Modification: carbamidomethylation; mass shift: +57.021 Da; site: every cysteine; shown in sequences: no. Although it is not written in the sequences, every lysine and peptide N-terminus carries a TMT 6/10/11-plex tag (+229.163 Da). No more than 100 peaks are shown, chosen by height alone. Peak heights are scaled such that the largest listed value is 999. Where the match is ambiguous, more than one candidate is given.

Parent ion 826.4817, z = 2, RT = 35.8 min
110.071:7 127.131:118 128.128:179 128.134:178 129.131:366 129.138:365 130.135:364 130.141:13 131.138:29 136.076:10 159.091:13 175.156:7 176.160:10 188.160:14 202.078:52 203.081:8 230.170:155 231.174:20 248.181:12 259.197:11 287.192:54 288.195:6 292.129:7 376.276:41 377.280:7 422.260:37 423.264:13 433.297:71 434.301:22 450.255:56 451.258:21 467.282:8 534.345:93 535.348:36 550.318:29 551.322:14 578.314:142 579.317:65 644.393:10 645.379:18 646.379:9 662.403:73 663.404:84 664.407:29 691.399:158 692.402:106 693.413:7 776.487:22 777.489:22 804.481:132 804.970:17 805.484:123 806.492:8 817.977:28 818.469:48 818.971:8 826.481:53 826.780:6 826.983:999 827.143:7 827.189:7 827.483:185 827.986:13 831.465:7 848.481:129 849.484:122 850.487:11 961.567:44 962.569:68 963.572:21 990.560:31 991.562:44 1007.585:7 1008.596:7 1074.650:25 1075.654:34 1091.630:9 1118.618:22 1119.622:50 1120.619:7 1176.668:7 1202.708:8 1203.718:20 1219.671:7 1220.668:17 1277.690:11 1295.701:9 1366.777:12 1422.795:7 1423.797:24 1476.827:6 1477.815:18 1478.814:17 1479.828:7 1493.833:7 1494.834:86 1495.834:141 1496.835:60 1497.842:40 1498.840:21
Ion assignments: 376.276: y1; 433.297: y2; 534.345: y3; 662.403: y4; 848.481: y5; 961.567: y6; 1074.650: y7; 1202.708: y8; 287.192: b1; 450.255: b2; 578.314: b3; 691.399: b4; 804.481: b5; 990.560: b6; 1118.618: b7; 1219.671: b8; 644.393: y4-H2O; 645.379: y4-NH3; 259.197: a1; 422.260: a2; 550.318: a3; 663.404: a4; 776.487: a5; 962.569: a6; 817.977: prec-NH3^2+; 826.481: prec^2+; 292.129: internal YQ; 136.076: imm(Y); 159.091: imm(W); 230.170: cleaved tag; 127.131: reporter; 128.128: reporter; 128.134: reporter; 129.131: reporter; 129.138: reporter; 130.135: reporter; 130.141: reporter; 131.138: reporter; 231.174: cleaved tag iso1; 288.195: b1 iso1; 377.280: y1 iso1; 423.264: a2 iso1; 434.301: y2 iso1; 451.258: b2 iso1; 535.348: y3 iso1; 551.322: a3 iso1; 579.317: b3 iso1; 646.379: y4-NH3 iso1; 664.407: a4 iso1; 692.402: b4 iso1; 777.489: a5 iso1; 805.484: b5 iso1; 806.492: b5 iso2; 849.484: y5 iso1; 850.487: y5 iso2; 963.572: a6 iso1
Best hit: GYQLIWQTGK (confidence 99%)
PTMs: only the fixed ones | Calculated monoisotopic mass: 1650.9499 Da | Error: -0.7 ppm | Residues whose order the peaks leave open: none

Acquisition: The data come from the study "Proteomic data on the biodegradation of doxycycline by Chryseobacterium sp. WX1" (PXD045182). This sample is of Chryseobacterium sp. P567 origin. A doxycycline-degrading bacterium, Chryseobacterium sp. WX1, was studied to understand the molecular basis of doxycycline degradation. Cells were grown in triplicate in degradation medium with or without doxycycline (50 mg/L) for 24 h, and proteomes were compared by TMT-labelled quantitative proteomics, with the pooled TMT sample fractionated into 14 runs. Conditions of this sample: strain: WX1; material: cells; time: 24 h; medium: doxycycline degradation medium. Proteolytic enzyme: trypsin. Instrument: Orbitrap Exploris 480, HCD.